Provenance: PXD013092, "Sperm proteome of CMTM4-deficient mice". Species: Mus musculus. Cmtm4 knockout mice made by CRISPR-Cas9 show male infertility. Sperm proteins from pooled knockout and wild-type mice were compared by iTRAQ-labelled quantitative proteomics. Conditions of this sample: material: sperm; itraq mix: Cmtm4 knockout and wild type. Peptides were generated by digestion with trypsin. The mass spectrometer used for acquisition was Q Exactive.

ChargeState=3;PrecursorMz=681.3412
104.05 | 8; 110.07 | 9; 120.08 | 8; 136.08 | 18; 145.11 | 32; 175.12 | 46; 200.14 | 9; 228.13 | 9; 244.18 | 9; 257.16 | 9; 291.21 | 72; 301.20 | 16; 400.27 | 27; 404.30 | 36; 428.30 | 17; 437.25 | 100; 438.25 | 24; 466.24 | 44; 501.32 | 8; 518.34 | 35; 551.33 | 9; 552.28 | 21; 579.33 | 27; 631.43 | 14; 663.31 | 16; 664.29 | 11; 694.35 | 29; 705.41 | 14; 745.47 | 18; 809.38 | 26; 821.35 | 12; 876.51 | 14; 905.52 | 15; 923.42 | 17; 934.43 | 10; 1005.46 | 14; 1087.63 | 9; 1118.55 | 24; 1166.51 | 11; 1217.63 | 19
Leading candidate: [iTRAQ4plex]-SSFIDDNNEMNLNIK[iTRAQ4plex]
Estimated probability: 99%
Modified residues: an iTRAQ 4-plex tag on the N-terminus and an iTRAQ 4-plex tag on K15 | Formula: C81[13C]6H140N22[15N]2O30S | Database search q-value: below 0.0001 | Observed mass: 2041.002 Da | Order not fixed by the main ion series: S1-F3, N8-E9
Marked peaks:
| m/z | ion |
|---|---|
| 104.05 | immonium M |
| 120.08 | immonium F |
| 145.11 | whole tag |
| 200.14 | int NL-CO |
| 228.13 | int NL |
| 291.21 | y1 |
| 404.30 | y2 |
| 438.25 | a3 |
| 466.24 | b3 |
| 501.32 | y3-NH3 |
| 518.34 | y3 |
| 551.33 | a4 |
| 579.33 | b4 |
| 631.43 | y4 |
| 694.35 | b5 |
| 745.47 | y5 |
| 809.38 | b6 |
| 876.51 | y6 |
| 923.42 | b7 |
| 1166.51 | b9 |